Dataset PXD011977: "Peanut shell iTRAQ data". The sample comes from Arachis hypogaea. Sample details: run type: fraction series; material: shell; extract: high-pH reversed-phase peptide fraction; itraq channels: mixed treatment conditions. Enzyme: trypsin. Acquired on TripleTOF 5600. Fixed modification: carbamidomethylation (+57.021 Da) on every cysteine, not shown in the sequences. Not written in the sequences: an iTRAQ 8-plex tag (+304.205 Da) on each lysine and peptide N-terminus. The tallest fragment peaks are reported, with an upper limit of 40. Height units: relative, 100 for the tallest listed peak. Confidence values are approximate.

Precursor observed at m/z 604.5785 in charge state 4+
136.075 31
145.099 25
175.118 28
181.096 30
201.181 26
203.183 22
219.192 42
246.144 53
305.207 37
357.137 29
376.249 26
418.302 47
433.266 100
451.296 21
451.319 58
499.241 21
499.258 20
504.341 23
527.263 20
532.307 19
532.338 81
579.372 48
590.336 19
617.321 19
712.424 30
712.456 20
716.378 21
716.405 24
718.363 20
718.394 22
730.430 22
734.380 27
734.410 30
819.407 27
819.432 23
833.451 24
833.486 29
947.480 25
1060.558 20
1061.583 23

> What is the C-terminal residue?
Arginine, symbol R.

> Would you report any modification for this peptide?
No, there is none to report.

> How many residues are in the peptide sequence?
Length: 21 residues.

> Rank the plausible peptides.
AGVPTVPGSDGLLQTTEEAIR
Assignment confidence: very high

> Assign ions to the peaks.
{"175.12": "y1", "357.14": "int PGSD", "376.25": "b1", "433.27": "b2", "504.34": "a3", "532.34": "b3", "617.32": "y5", "712.42": "b5-H2O", "718.36": "y6", "730.43": "b5", "819.43": "y7", "947.48": "y8", "1060.56": "y9"}

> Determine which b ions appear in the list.
b1, b2, b3 and b5.

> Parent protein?
biotin carboxylase (Ahy_A05g023388, A0A445D367), residues 200 to 220; the same sequence is also encoded elsewhere (other genes: 2).